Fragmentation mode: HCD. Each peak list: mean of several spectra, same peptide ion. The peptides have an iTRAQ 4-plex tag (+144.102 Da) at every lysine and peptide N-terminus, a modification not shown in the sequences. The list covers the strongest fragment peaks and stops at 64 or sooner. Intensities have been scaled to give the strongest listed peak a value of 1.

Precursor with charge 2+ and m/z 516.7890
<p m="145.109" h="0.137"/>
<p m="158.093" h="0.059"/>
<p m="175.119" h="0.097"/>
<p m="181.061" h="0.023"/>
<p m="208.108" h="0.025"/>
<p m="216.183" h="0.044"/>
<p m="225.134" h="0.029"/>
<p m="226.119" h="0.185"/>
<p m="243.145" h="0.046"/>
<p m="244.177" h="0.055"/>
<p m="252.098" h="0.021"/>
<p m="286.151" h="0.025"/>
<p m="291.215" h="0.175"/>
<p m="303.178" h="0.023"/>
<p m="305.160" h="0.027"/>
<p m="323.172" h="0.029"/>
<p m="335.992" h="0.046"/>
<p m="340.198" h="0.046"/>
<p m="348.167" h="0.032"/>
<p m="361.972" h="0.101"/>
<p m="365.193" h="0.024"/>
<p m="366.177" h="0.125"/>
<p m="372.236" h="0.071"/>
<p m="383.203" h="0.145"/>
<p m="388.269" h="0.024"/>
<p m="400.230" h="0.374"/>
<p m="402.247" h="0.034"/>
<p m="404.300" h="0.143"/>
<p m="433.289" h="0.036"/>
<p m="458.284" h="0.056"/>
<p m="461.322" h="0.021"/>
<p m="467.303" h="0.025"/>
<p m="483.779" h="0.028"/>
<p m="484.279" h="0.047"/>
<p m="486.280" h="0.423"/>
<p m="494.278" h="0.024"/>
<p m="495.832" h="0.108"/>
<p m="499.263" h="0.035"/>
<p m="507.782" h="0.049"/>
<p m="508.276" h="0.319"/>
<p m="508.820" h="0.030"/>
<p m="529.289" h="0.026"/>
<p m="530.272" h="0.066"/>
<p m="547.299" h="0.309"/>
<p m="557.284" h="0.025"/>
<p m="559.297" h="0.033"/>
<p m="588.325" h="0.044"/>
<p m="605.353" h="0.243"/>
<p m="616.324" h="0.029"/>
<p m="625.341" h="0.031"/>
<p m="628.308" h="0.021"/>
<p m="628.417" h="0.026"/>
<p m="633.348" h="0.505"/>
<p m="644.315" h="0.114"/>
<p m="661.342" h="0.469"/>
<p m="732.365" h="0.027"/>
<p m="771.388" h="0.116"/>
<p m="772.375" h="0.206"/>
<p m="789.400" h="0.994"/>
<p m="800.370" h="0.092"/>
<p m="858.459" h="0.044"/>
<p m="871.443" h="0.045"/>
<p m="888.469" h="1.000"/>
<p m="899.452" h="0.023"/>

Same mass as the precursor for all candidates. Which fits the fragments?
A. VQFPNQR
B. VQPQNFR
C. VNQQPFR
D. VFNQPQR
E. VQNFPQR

Option E. b and y ions matched: 7 for A, 6 for B, 6 for C, 7 for D and 11 for E.

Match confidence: 99%
Fragment annotation: 789.400: y6+ | 633.348: b4+ | 661.342: y5+ | 486.280: b3+ | 400.230: y3+ | 508.276: parent-NH3++ | 547.299: y4+ | 605.353: a4+ | 772.375: y6-NH3+ | 226.119: int(PQ) | 383.203: y3-NH3+ | 145.109: whole tag | 644.315: y5-NH3+ | 175.119: y1+ | 372.236: b2+ | 530.272: y4-NH3+ | 158.093: y1-NH3+ | 458.284: a3+ | 244.177: b1+ | 507.782: parent-H2O++ | 216.183: a1+ | 858.459: b6+ | 616.324: b4-NH3+ | 529.289: y4-H2O+ | 286.151: y2-NH3+ | 303.178: y2+